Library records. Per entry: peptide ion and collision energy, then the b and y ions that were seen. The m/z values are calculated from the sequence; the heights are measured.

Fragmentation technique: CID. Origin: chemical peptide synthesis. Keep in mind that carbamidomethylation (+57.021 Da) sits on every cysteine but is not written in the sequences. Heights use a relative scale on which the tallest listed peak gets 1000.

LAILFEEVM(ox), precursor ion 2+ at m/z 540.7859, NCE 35
-----
967.480;5 y8
915.519;323 b8
896.443;29 y7
816.450;188 b7
783.359;210 y6
687.408;549 b6
670.275;363 y5
558.365;802 b5
523.207;1000 y4
411.297;233 b4
394.164;348 y3
298.213;163 b3
265.122;172 y2
185.128;30 b2
166.053;137 y1
-----

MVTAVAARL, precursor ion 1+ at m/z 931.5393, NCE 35
-----
800.499;1000 y8
800.445;1000 b8
701.430;130 y7
644.344;177 b7
600.383;76 y6
573.307;119 b6
529.346;52 y5
502.269;117 b5
430.277;6 y4
403.201;136 b4
359.240;36 y3
332.164;17 b3
-----

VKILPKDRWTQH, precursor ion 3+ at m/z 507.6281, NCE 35
-----
1180.622;1 y9
1067.538;15 y8
842.390;7 y6
794.513;10 b7
727.363;14 y5
711.404;58 y11^2+
683.404;101 b11^2+
647.357;1000 y10^2+
619.374;6 b10^2+
590.815;348 y9^2+
571.262;8 y4
568.851;19 b9^2+
534.273;432 y8^2+
485.746;42 y7^2+
475.811;25 b8^2+
454.339;44 b4
421.699;14 y6^2+
397.760;4 b7^2+
385.183;12 y3
364.185;36 y5^2+
341.255;50 b3
340.247;6 b6^2+
286.135;2 y4^2+
284.135;2 y2
276.199;1 b5^2+
228.171;95 b2
193.095;2 y3^2+
171.131;1 b3^2+
156.077;43 y1
142.571;1 y2^2+
-----

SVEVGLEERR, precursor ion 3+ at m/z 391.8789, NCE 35
-----
843.409;1 b8
714.367;1 b7
589.305;1 y4
585.324;1 b6
543.799;10 y9^2+
494.265;1000 y8^2+
472.240;1 b5
460.263;1 y3
429.743;79 y7^2+
415.219;9 b4
380.209;65 y6^2+
351.698;3 y5^2+
331.220;4 y2
316.150;19 b3
295.156;3 y4^2+
230.635;6 y3^2+
187.108;130 b2
175.119;2 y1
166.114;2 y2^2+
-----

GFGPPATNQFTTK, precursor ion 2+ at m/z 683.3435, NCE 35
-----
1219.574;15 b12
1161.590;35 y11
1118.526;19 b11
1104.568;39 y10
1017.479;24 b10
1007.516;211 y9
910.463;43 y8
870.410;15 b9
839.426;130 y7
742.352;7 b8
738.378;66 y6
654.833;17 y12^2+
628.309;32 b7
624.335;30 y5
581.299;1000 y11^2+
552.788;872 y10^2+
527.261;72 b6
504.261;34 y9^2+
496.277;42 y4
456.224;8 b5
420.217;1 y7^2+
359.171;20 b4
349.208;34 y3
262.119;15 b3
248.160;12 y2
205.097;6 b2
-----